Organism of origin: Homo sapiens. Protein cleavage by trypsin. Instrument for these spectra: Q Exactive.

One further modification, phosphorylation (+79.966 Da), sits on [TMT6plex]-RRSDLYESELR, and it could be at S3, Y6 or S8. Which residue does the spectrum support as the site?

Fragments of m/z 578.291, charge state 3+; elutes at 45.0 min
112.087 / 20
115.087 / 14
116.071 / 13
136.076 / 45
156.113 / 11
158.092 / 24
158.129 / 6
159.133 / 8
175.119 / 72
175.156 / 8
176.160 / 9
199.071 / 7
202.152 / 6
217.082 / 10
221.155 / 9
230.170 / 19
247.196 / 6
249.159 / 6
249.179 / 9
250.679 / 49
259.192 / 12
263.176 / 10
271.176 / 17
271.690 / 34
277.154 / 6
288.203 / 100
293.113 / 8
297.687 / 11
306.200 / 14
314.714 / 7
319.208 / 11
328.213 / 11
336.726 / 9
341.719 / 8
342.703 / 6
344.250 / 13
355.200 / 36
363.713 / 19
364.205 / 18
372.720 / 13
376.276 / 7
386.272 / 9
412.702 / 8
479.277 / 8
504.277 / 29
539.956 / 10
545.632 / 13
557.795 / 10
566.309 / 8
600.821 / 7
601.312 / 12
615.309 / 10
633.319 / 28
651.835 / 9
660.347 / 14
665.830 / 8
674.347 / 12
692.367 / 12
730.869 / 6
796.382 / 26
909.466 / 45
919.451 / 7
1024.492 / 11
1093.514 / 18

S3 accounts for y6 at 796.382, y7 at 909.466 and y8 at 1024.492, which Y6 cannot do. Compatible with y4 at 504.277, y5 at 633.319 and y7 at 909.466: S3. Not compatible: S8. It sits on S3: [TMT6plex]-RRS[Phospho]DLYESELR.

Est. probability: 0.99
Ions assigned:
* 112.09 = imm. R-NH3
* 136.08 = imm. Y
* 158.09 = y1-NH3
* 175.12 = y1
* 199.07 = int ES-H2O
* 217.08 = int ES
* 230.17 = tag ion
* 249.16 = int LY-CO
* 263.18 = b2-NH3^2
* 271.18 = y2-NH3
* 271.69 = b2^2
* 277.15 = int LY
* 288.20 = y2
* 293.11 = int YE
* 306.20 = b3-H3PO4^2
* 363.71 = b4-H3PO4^2
* 386.27 = b1
* 412.70 = b4^2
* 504.28 = y4
* 545.63 = prec-H3PO4^3
* 566.31 = b7-H3PO4^2
* 633.32 = y5
* 674.35 = b9-H3PO4^2
* 796.38 = y6
* 909.47 = y7
* 1024.49 = y8
* 1093.51 = y9-H3PO4